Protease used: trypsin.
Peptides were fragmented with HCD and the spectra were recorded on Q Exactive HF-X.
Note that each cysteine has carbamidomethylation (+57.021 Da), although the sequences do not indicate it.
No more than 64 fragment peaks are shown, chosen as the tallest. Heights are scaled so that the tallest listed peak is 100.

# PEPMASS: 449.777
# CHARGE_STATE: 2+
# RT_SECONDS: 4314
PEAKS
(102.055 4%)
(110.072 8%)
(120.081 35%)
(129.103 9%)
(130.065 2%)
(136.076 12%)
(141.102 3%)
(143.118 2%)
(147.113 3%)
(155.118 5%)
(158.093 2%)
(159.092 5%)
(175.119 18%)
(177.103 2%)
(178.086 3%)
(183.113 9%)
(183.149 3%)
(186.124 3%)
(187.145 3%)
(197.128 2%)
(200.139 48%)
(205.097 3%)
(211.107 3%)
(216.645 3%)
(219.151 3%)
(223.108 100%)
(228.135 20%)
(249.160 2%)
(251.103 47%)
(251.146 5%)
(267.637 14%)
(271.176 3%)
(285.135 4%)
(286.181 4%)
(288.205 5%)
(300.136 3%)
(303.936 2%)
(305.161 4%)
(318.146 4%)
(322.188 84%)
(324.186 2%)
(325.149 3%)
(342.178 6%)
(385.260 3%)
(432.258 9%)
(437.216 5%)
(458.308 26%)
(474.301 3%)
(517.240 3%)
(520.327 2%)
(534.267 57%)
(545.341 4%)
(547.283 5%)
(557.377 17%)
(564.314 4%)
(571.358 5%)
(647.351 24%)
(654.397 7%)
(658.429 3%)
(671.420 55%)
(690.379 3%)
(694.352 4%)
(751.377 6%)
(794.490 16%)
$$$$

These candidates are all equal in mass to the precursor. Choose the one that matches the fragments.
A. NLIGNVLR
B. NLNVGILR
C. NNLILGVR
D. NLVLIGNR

Choice B (NLNVGILR). Number of matched b and y ions: 4 for A, 7 for B, 3 for C and 3 for D.

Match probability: 0.99
Peak labels: {"671.42": "y6", "200.14": "a2", "458.31": "y4", "228.14": "b2", "175.12": "y1", "557.38": "y5", "654.40": "y6-NH3", "342.18": "b3", "288.21": "y2", "211.11": "b2-NH3", "325.15": "b3-NH3", "271.18": "y2-NH3", "158.09": "y1-NH3"}